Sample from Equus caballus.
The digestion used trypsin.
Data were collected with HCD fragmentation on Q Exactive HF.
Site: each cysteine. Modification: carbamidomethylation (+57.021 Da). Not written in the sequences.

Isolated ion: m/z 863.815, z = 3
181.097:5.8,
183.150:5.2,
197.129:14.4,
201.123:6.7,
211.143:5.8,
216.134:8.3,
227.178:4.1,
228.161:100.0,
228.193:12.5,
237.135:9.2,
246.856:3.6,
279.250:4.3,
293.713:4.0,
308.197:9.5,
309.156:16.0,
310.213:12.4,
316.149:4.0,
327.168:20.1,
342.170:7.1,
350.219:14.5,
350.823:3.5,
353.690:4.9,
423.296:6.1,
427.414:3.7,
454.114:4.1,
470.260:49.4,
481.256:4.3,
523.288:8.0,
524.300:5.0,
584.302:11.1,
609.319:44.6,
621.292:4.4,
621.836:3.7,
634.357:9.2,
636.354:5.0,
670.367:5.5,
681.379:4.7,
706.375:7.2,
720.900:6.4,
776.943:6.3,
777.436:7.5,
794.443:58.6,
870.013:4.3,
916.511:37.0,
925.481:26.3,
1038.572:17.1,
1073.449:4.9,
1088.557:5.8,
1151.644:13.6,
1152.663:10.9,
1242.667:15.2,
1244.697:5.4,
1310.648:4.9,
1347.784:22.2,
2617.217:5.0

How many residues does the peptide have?
Residues: 23.

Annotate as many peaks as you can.
| m/z | ion |
|---|---|
| 794.443 | y7 |
| 470.260 | y4 |
| 609.319 | b5 |
| 916.511 | b8 |
| 925.481 | y8 |
| 1347.784 | y12 |
| 327.168 | internal PTQ |
| 1038.572 | y9 |
| 309.156 | internal NPP |
| 1242.667 | b11 |
| 350.219 | b3 |
| 197.129 | internal PV |
| 1151.644 | y10 |
| 310.213 | internal PVI |
| 584.302 | y5 |
| 308.197 | internal PPI |
| 237.135 | b2 |
| 634.357 | internal PPIPTQ |
| 523.288 | internal PTQPV |
| 706.375 | b6 |
| 423.296 | internal PVIL |
| 211.143 | internal PI |
| 670.367 | b12²⁺ |
| 183.150 | internal PI-CO |
| 353.690 | b6²⁺ |
| 481.256 | b4 |
| 227.178 | internal IL |
| 621.836 | b11²⁺ |

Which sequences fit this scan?
#1 VHLMQPPIPTQPVILMPLNPPEK, 0.99

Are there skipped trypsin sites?
No.

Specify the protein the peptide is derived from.
Uncharacterized protein (A0A3Q2H3V5), residues 97 to 119 (not unique: other genes encoding it, 5).

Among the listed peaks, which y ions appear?
y4, y5, y7, y8, y9, y10 and y12.